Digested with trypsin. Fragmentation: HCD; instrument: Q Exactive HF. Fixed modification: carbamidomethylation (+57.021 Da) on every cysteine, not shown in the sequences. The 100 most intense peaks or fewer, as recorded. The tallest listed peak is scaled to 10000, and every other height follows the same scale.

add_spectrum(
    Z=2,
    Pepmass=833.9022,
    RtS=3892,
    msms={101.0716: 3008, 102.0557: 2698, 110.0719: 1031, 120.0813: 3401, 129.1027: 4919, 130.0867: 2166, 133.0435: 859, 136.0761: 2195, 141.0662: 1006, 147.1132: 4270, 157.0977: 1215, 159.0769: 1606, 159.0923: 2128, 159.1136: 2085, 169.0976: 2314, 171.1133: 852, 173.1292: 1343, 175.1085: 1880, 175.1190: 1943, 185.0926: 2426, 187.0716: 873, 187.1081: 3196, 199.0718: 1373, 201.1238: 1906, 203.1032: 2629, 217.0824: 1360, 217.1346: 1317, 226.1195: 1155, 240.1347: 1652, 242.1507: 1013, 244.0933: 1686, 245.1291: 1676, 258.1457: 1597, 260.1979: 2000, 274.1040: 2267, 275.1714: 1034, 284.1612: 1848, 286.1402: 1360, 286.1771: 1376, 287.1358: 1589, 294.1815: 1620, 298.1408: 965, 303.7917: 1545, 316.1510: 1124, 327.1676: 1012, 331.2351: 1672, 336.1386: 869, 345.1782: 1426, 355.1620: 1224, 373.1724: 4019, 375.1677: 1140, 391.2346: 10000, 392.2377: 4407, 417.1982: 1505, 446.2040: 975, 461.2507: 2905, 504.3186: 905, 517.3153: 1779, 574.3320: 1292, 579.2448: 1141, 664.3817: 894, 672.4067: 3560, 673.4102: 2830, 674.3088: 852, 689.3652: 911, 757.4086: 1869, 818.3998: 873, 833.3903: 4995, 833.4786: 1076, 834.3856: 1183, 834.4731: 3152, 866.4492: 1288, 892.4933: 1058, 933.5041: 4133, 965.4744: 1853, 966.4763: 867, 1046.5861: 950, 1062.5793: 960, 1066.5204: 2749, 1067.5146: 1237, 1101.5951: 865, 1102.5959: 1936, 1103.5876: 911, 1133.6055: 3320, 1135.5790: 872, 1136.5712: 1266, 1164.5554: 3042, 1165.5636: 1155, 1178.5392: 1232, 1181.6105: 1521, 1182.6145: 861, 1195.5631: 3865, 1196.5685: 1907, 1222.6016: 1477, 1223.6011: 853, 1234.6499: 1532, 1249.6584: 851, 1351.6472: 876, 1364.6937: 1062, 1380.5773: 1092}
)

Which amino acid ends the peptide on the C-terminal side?
That is lysine (K).

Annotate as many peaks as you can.
imm(Q): 101.0716
imm(E): 102.0557
imm(F): 120.0813
y1-H2O: 129.1027
y1-NH3: 130.0867
y1: 147.1132
imm(W): 159.0923
a2: 159.1136
b2-H2O: 169.0976
b2: 187.1081
y2-NH3: 258.1457
int SEG: 274.1040
y2: 275.1714
int EGV: 286.1402
b3-H2O: 298.1408
b3: 316.1510
a4: 345.1782
b4-H2O: 355.1620
b4: 373.1724
y3: 461.2507
y4: 574.3320
y5: 689.3652
y6: 818.3998
y7: 965.4744
y7 M+1: 966.4763
y8: 1066.5204
y8 M+1: 1067.5146
y9-NH3: 1178.5392
y9: 1195.5631
y9 M+1: 1196.5685
y11: 1351.6472

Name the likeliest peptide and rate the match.
  VSEGVETFEDIWQK, 99%
Likely co-fragmented peptide: TGQFGMIPANYVEKI [z=2] - b2 159.0769, y2 260.1979, b3 287.1358, y8 933.5041, y9 1046.5861, y11 1234.6499